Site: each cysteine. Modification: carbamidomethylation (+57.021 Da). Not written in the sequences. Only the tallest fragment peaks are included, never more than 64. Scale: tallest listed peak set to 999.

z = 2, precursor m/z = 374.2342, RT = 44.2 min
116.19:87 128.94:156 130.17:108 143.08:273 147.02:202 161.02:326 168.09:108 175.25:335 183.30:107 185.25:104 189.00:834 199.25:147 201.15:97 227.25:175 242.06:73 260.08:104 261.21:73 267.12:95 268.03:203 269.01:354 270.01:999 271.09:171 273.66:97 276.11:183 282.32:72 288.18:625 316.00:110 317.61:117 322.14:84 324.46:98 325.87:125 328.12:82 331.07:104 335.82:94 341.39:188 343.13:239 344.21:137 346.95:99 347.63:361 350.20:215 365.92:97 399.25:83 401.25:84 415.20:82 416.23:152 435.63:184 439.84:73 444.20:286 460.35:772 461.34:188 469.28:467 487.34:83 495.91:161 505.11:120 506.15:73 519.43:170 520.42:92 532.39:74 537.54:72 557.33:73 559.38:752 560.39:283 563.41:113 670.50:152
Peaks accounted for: 147.02 y1 | 460.35 y4 | 559.38 y5 | 189.00 b2 | 288.18 b3 | 401.25 b4 | 242.06 y2-H2O | 270.01 b3-H2O | 161.02 a2 | 260.08 y2 or a3 | 461.34 y4 13C | 560.39 y5 13C
What it could be: {"STVISLK": "almost certain"}
Modifications: none
Precursor error: +0.1 ppm
Measured neutral mass: 746.454 Da

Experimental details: The analysed material came from Homo sapiens. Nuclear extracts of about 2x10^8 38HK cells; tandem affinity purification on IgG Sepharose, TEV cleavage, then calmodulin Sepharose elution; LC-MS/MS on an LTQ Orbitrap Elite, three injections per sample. Recorded for this sample: strain: 38HK (HPV38 E6/E7-transformed keratinocytes); material: nuclear protein extract; extract: tandem affinity purification (IgG then calmodulin). The peptides result from digestion with trypsin. The measurements used LTQ Orbitrap Elite as the mass spectrometer and CID for fragmentation. Fragment masses are of low resolution, good to about 0.5 m/z.